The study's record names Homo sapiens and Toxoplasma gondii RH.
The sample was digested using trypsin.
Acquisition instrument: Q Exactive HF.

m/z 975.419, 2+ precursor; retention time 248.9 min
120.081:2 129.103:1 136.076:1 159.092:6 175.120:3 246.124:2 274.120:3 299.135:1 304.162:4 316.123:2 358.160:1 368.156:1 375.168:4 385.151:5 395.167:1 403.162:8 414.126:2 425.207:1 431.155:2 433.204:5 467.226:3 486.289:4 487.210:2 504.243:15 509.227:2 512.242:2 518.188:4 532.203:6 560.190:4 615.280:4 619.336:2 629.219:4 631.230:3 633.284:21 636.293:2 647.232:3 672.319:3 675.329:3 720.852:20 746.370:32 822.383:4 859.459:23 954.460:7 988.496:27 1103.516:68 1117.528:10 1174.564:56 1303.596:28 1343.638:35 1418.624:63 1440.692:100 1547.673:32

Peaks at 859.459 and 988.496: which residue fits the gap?
The gap amounts to 129.037; the matching residue is glutamate (E) at residue mass 129.043.

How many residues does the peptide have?
16 residues.

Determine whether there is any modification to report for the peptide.
Yes, this peptide carries acetylation on the N-terminus.

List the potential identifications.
{"[+42.0106]-SSWEDEADEILEAEER": "99%"}

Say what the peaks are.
[(159.092, "imm. W"), (175.120, "y1"), (246.124, "internal-SW-CO"), (274.120, "internal-SW"), (304.162, "y2"), (358.160, "internal-DEI"), (375.168, "a3"), (385.151, "b3-H2O"), (403.162, "b3"), (431.155, "internal-WED"), (433.204, "y3"), (487.210, "y4-NH3"), (504.243, "y4"), (518.188, "internal-SWED"), (532.203, "b4"), (615.280, "y5-H2O"), (629.219, "b5-H2O"), (633.284, "y5"), (647.232, "b5"), (746.370, "y6"), (859.459, "y7"), (988.496, "y8"), (1103.516, "y9"), (1174.564, "y10"), (1303.596, "y11"), (1418.624, "y12"), (1547.673, "y13")]

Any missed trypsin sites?
Zero.